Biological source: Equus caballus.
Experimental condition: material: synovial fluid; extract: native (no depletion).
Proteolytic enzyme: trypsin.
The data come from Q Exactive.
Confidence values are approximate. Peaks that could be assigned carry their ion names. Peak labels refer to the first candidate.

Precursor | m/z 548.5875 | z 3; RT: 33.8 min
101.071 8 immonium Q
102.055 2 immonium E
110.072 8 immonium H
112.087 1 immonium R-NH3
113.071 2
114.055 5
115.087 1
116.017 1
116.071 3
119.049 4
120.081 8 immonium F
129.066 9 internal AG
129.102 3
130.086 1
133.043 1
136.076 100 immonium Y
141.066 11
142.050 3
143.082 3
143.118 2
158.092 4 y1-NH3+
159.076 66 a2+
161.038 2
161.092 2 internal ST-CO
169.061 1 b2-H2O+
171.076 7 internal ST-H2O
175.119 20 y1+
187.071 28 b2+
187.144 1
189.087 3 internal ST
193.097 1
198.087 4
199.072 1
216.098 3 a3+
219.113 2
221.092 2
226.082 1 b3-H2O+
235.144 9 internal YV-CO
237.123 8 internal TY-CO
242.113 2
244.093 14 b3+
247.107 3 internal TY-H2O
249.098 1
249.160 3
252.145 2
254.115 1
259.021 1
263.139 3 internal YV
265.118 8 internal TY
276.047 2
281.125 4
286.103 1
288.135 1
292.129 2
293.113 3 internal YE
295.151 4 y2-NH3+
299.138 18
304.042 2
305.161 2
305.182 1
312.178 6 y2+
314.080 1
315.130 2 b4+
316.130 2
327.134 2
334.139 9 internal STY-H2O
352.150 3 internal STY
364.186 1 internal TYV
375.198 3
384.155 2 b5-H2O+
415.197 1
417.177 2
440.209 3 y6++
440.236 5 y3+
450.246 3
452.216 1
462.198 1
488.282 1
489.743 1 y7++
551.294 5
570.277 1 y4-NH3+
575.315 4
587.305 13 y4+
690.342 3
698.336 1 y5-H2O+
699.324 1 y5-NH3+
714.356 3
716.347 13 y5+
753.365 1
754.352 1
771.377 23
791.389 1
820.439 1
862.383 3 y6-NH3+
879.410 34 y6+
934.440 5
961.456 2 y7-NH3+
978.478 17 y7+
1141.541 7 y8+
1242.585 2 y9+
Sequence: DAGASTYVYEFQHR
How sure: 0.99
Formula: C73H102N20O24 | Calculated monoisotopic mass: 1642.7376 Da | Precursor error: +1.9 ppm | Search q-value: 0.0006 | Protein: Carboxylic ester hydrolase (LOC100050685, A0A9L0SFT5) | Position in protein: 425-438 | Observed mass: 1642.741 Da | Order taken from the database: D1-A2